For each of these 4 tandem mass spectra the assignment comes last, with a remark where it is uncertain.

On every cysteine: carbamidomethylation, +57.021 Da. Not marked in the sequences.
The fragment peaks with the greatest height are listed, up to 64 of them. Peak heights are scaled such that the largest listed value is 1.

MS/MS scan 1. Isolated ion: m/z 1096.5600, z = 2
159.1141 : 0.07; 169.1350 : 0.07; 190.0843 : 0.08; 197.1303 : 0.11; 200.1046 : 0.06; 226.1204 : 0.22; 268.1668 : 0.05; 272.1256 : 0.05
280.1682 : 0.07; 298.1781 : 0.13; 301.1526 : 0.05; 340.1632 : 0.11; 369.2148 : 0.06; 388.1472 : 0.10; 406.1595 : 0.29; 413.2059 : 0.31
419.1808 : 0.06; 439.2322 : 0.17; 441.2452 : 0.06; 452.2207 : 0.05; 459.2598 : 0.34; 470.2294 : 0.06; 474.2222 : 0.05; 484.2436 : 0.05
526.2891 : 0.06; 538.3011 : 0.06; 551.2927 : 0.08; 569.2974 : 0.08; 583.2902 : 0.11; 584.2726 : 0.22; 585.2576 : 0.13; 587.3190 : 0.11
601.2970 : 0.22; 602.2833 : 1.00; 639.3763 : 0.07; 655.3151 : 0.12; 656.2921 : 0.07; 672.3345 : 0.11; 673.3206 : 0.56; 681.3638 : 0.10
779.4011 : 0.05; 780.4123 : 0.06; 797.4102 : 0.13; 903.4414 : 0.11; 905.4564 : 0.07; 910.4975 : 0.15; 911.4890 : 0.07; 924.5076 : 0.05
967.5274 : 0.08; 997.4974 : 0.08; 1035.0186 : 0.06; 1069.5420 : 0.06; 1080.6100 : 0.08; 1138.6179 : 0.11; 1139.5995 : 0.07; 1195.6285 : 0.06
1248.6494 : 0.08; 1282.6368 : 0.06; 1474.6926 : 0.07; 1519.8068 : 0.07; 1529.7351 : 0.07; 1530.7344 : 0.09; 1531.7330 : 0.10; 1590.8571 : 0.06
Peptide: AAEPTVDLLGLDGPAVAPVTN(deam)GN
Reliability: firm
Mods: deamidation on N21
Monoisotopic mass: 2191.1008 Da
Protein match: Stromal membrane-associated protein 1 (SMAP1, Q8IYB5)
Protein positions: 211-233
Order not shown by the fragments: A1-E3, P4-T5, D7-L8, G13-V16, P18-V19, T20-N21, G22-N23
Interpreted peaks:
159.1141 : 0.07 [n/a]; 169.1350 : 0.07 [PV-CO internal]; 190.0843 : 0.08 [y2]; 197.1303 : 0.11 [PV internal]; 200.1046 : 0.06 [n/a]; 226.1204 : 0.22 [GPA internal]; 268.1668 : 0.05 [PAV internal]; 272.1256 : 0.05 [b3]
280.1682 : 0.07 [PTV-H2O internal]; 298.1781 : 0.13 [PTV internal]; 301.1526 : 0.05 [n/a]; 340.1632 : 0.11 [n/a]; 369.2148 : 0.06 [APVT internal]; 388.1472 : 0.10 [y4-H2O]; 406.1595 : 0.29 [y4]; 413.2059 : 0.31 [PTVD internal]
419.1808 : 0.06 [n/a]; 439.2322 : 0.17 [n/a]; 441.2452 : 0.06 [n/a]; 452.2207 : 0.05 [b5-H2O]; 459.2598 : 0.34 [n/a]; 470.2294 : 0.06 [b5]; 474.2222 : 0.05 [n/a]; 484.2436 : 0.05 [n/a]
526.2891 : 0.06 [PTVDL internal]; 538.3011 : 0.06 [n/a]; 551.2927 : 0.08 [b6-H2O]; 569.2974 : 0.08 [b6]; 583.2902 : 0.11 [n/a]; 584.2726 : 0.22 [y6-H2O]; 585.2576 : 0.13 [y6-NH3]; 587.3190 : 0.11 [n/a]
601.2970 : 0.22 [n/a]; 602.2833 : 1.00 [y6]; 639.3763 : 0.07 [PTVDLL internal]; 655.3151 : 0.12 [y7-H2O]; 656.2921 : 0.07 [y7-NH3]; 672.3345 : 0.11 [n/a]; 673.3206 : 0.56 [y7]; 681.3638 : 0.10 [n/a]
779.4011 : 0.05 [b8-H2O]; 780.4123 : 0.06 [n/a]; 797.4102 : 0.13 [b8]; 903.4414 : 0.11 [n/a]; 905.4564 : 0.07 [n/a]; 910.4975 : 0.15 [b9]; 911.4890 : 0.07 [n/a]; 924.5076 : 0.05 [n/a]
967.5274 : 0.08 [b10]; 997.4974 : 0.08 [y11]; 1035.0186 : 0.06 [n/a]; 1069.5420 : 0.06 [n/a]; 1080.6100 : 0.08 [b11]; 1138.6179 : 0.11 [n/a]; 1139.5995 : 0.07 [n/a]; 1195.6285 : 0.06 [b12]
1248.6494 : 0.08 [n/a]; 1282.6368 : 0.06 [y14]; 1474.6926 : 0.07 [n/a]; 1519.8068 : 0.07 [b16]; 1529.7351 : 0.07 [n/a]; 1530.7344 : 0.09 [n/a]; 1531.7330 : 0.10 [n/a]; 1590.8571 : 0.06 [b17]

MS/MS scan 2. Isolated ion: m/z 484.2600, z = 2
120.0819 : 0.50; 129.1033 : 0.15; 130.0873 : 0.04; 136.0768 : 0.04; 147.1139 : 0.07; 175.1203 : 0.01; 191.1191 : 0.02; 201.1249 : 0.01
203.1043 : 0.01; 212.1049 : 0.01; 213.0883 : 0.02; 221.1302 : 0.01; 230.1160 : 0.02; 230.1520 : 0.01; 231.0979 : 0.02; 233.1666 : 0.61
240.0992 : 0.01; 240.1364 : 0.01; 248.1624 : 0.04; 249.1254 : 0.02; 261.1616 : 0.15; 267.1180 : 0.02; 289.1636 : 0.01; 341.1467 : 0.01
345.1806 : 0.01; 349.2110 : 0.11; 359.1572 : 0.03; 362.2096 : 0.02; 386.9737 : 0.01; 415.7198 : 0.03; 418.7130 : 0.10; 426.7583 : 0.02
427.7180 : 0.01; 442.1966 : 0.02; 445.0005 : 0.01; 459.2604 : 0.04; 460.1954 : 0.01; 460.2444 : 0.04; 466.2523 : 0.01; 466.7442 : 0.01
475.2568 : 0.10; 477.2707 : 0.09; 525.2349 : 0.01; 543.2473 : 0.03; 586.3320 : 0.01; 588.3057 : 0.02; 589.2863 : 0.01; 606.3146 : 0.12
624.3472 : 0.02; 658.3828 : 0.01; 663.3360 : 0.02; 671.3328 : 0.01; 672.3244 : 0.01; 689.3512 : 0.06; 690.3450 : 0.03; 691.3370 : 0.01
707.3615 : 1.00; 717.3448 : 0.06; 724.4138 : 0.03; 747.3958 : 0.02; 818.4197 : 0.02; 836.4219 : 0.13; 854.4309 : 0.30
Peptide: LFTEQTTK
Reliability: firm
Mods: none
Monoisotopic mass: 966.5022 Da
Protein match: Stromal membrane-associated protein 1 (SMAP1, Q8IYB5)
Protein positions: 284-291
Order not shown by the fragments: none
Interpreted peaks:
120.0819 : 0.50 [immonium F]; 129.1033 : 0.15 [y1-H2O]; 130.0873 : 0.04 [y1-NH3]; 136.0768 : 0.04 [n/a]; 147.1139 : 0.07 [y1]; 175.1203 : 0.01 [n/a]; 191.1191 : 0.02 [n/a]; 201.1249 : 0.01 [n/a]
203.1043 : 0.01 [TT internal]; 212.1049 : 0.01 [QT-H2O internal]; 213.0883 : 0.02 [TE-H2O internal]; 221.1302 : 0.01 [FT-CO internal]; 230.1160 : 0.02 [QT internal]; 230.1520 : 0.01 [y2-H2O]; 231.0979 : 0.02 [TE internal]; 233.1666 : 0.61 [a2]
240.0992 : 0.01 [n/a]; 240.1364 : 0.01 [n/a]; 248.1624 : 0.04 [y2]; 249.1254 : 0.02 [FT internal]; 261.1616 : 0.15 [b2]; 267.1180 : 0.02 [n/a]; 289.1636 : 0.01 [n/a]; 341.1467 : 0.01 [TEQ-H2O internal]
345.1806 : 0.01 [y6-H2O 2+]; 349.2110 : 0.11 [y3]; 359.1572 : 0.03 [TEQ internal]; 362.2096 : 0.02 [b3]; 386.9737 : 0.01 [n/a]; 415.7198 : 0.03 [n/a]; 418.7130 : 0.10 [y7-H2O 2+]; 426.7583 : 0.02 [n/a]
427.7180 : 0.01 [y7 2+]; 442.1966 : 0.02 [n/a]; 445.0005 : 0.01 [n/a]; 459.2604 : 0.04 [y4-H2O]; 460.1954 : 0.01 [n/a]; 460.2444 : 0.04 [y4-NH3]; 466.2523 : 0.01 [n/a]; 466.7442 : 0.01 [n/a]
475.2568 : 0.10 [precursor-H2O 2+]; 477.2707 : 0.09 [y4]; 525.2349 : 0.01 [n/a]; 543.2473 : 0.03 [n/a]; 586.3320 : 0.01 [n/a]; 588.3057 : 0.02 [y5-H2O]; 589.2863 : 0.01 [y5-NH3]; 606.3146 : 0.12 [y5]
624.3472 : 0.02 [n/a]; 658.3828 : 0.01 [n/a]; 663.3360 : 0.02 [n/a]; 671.3328 : 0.01 [n/a]; 672.3244 : 0.01 [n/a]; 689.3512 : 0.06 [y6-H2O]; 690.3450 : 0.03 [n/a]; 691.3370 : 0.01 [n/a]
707.3615 : 1.00 [y6]; 717.3448 : 0.06 [n/a]; 724.4138 : 0.03 [n/a]; 747.3958 : 0.02 [n/a]; 818.4197 : 0.02 [n/a]; 836.4219 : 0.13 [y7-H2O]; 854.4309 : 0.30 [y7]

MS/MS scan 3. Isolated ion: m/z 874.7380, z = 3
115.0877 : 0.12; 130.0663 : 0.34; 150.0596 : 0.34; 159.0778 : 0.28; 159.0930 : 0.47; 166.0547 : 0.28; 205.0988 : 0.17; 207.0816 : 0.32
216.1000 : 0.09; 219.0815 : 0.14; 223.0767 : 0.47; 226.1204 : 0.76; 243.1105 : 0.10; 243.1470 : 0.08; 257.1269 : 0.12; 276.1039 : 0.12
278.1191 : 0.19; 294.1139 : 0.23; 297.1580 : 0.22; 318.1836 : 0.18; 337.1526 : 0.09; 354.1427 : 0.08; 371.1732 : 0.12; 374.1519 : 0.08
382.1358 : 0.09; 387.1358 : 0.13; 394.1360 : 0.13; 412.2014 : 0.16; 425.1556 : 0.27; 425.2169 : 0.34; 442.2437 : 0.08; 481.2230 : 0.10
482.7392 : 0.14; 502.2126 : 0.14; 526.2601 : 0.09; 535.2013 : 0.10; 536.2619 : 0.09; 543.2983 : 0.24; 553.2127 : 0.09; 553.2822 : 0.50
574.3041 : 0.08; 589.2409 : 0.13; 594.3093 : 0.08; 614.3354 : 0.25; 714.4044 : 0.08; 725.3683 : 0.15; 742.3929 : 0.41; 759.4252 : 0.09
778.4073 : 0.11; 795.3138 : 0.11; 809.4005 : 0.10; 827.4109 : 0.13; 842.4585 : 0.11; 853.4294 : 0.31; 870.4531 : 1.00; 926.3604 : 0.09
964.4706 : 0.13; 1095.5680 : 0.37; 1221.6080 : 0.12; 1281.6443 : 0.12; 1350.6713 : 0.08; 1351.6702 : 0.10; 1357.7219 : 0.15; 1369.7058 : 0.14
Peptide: FGLPQAQQPQWSLSQMNQQMAGM(ox)
Reliability: fair
Lower-ranked matches: FGLPQAQQPQWSLSQMNQQM(ox)AGM (speculative)
Protein match: Stromal membrane-associated protein 1 (SMAP1, Q8IYB5)
Protein positions: 409-431
Interpreted peaks for the leading candidate:
115.0877 : 0.12 [n/a]; 130.0663 : 0.34 [n/a]; 150.0596 : 0.34 [n/a]; 159.0778 : 0.28 [y2-CH4SO]; 159.0930 : 0.47 [immonium W]; 166.0547 : 0.28 [y1]; 205.0988 : 0.17 [b2]; 207.0816 : 0.32 [n/a]
216.1000 : 0.09 [SQ internal]; 219.0815 : 0.14 [n/a]; 223.0767 : 0.47 [y2]; 226.1204 : 0.76 [PQ internal]; 243.1105 : 0.10 [NQ internal]; 243.1470 : 0.08 [n/a]; 257.1269 : 0.12 [QQ internal]; 276.1039 : 0.12 [y3-H2O]
278.1191 : 0.19 [n/a]; 294.1139 : 0.23 [y3]; 297.1580 : 0.22 [PQA internal]; 318.1836 : 0.18 [b3]; 337.1526 : 0.09 [n/a]; 354.1427 : 0.08 [n/a]; 371.1732 : 0.12 [NQQ internal]; 374.1519 : 0.08 [QMN internal]
382.1358 : 0.09 [n/a]; 387.1358 : 0.13 [n/a]; 394.1360 : 0.13 [n/a]; 412.2014 : 0.16 [PQW internal]; 425.1556 : 0.27 [y4]; 425.2169 : 0.34 [PQAQ internal]; 442.2437 : 0.08 [n/a]; 481.2230 : 0.10 [n/a]
482.7392 : 0.14 [n/a]; 502.2126 : 0.14 [QMNQ internal]; 526.2601 : 0.09 [n/a]; 535.2013 : 0.10 [n/a]; 536.2619 : 0.09 [n/a]; 543.2983 : 0.24 [b5]; 553.2127 : 0.09 [y5]; 553.2822 : 0.50 [n/a]
574.3041 : 0.08 [n/a]; 589.2409 : 0.13 [n/a]; 594.3093 : 0.08 [n/a]; 614.3354 : 0.25 [b6]; 714.4044 : 0.08 [n/a]; 725.3683 : 0.15 [b7-NH3]; 742.3929 : 0.41 [b7]; 759.4252 : 0.09 [n/a]
778.4073 : 0.11 [n/a]; 795.3138 : 0.11 [y7]; 809.4005 : 0.10 [n/a]; 827.4109 : 0.13 [n/a]; 842.4585 : 0.11 [a8]; 853.4294 : 0.31 [b8-NH3]; 870.4531 : 1.00 [b8]; 926.3604 : 0.09 [y8]
964.4706 : 0.13 [n/a]; 1095.5680 : 0.37 [b10]; 1221.6080 : 0.12 [n/a]; 1281.6443 : 0.12 [b11]; 1350.6713 : 0.08 [b12-H2O]; 1351.6702 : 0.10 [b12-H2O isotope]; 1357.7219 : 0.15 [n/a]; 1369.7058 : 0.14 [n/a]

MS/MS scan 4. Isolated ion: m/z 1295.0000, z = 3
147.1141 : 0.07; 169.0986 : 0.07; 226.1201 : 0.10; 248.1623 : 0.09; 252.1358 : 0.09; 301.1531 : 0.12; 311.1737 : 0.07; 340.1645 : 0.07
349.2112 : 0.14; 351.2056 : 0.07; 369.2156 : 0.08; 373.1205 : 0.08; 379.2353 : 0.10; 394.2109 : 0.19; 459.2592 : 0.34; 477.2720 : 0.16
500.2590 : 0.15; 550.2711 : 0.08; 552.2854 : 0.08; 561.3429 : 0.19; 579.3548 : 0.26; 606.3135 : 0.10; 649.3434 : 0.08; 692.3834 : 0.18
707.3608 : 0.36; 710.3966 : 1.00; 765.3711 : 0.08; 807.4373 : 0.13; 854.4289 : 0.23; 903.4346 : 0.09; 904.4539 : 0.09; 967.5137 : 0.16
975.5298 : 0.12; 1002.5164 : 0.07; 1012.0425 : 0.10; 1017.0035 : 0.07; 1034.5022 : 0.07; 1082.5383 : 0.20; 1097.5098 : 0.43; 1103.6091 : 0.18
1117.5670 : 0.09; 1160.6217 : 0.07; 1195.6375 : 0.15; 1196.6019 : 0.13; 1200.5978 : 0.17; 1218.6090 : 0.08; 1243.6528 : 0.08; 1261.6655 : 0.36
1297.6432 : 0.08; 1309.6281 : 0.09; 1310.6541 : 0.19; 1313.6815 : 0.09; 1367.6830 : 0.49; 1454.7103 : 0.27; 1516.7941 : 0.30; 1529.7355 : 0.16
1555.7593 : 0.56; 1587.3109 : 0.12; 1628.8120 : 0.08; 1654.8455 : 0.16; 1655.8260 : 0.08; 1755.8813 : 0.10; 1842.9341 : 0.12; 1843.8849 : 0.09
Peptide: PLPATVMPPAQGTPSAPAAATLSTVTSGDLDLFTEQTTK
Reliability: firm
Mods: none
Monoisotopic mass: 3881.9609 Da
Protein match: Stromal membrane-associated protein 1 (SMAP1, Q8IYB5)
Protein positions: 253-291
Order not shown by the fragments: P1-A4, T5-V6, P9-A10, P14-A16, P17-L22
Interpreted peaks:
147.1141 : 0.07 [y1]; 169.0986 : 0.07 [PA internal]; 226.1201 : 0.10 [n/a]; 248.1623 : 0.09 [y2]; 252.1358 : 0.09 [n/a]; 301.1531 : 0.12 [n/a]; 311.1737 : 0.07 [APAA internal]; 340.1645 : 0.07 [n/a]
349.2112 : 0.14 [y3]; 351.2056 : 0.07 [n/a]; 369.2156 : 0.08 [PATV internal]; 373.1205 : 0.08 [n/a]; 379.2353 : 0.10 [b4]; 394.2109 : 0.19 [PPAQ internal]; 459.2592 : 0.34 [y4-H2O]; 477.2720 : 0.16 [y4]
500.2590 : 0.15 [PATVM internal]; 550.2711 : 0.08 [n/a]; 552.2854 : 0.08 [PPAQGT internal]; 561.3429 : 0.19 [b6-H2O]; 579.3548 : 0.26 [b6]; 606.3135 : 0.10 [y5]; 649.3434 : 0.08 [n/a]; 692.3834 : 0.18 [b7-H2O]
707.3608 : 0.36 [y6]; 710.3966 : 1.00 [b7]; 765.3711 : 0.08 [n/a]; 807.4373 : 0.13 [b8]; 854.4289 : 0.23 [y7]; 903.4346 : 0.09 [n/a]; 904.4539 : 0.09 [n/a]; 967.5137 : 0.16 [y8]
975.5298 : 0.12 [b10]; 1002.5164 : 0.07 [n/a]; 1012.0425 : 0.10 [n/a]; 1017.0035 : 0.07 [n/a]; 1034.5022 : 0.07 [n/a]; 1082.5383 : 0.20 [y9]; 1097.5098 : 0.43 [n/a]; 1103.6091 : 0.18 [b11]
1117.5670 : 0.09 [n/a]; 1160.6217 : 0.07 [b12]; 1195.6375 : 0.15 [y10]; 1196.6019 : 0.13 [n/a]; 1200.5978 : 0.17 [n/a]; 1218.6090 : 0.08 [n/a]; 1243.6528 : 0.08 [b13-H2O]; 1261.6655 : 0.36 [b13]
1297.6432 : 0.08 [n/a]; 1309.6281 : 0.09 [n/a]; 1310.6541 : 0.19 [y11]; 1313.6815 : 0.09 [n/a]; 1367.6830 : 0.49 [y12]; 1454.7103 : 0.27 [y13]; 1516.7941 : 0.30 [b16]; 1529.7355 : 0.16 [n/a]
1555.7593 : 0.56 [y14]; 1587.3109 : 0.12 [y32 2+]; 1628.8120 : 0.08 [n/a]; 1654.8455 : 0.16 [y15]; 1655.8260 : 0.08 [n/a]; 1755.8813 : 0.10 [y16]; 1842.9341 : 0.12 [y17]; 1843.8849 : 0.09 [n/a]

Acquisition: The specimen is from Homo sapiens. Acquired with HCD fragmentation.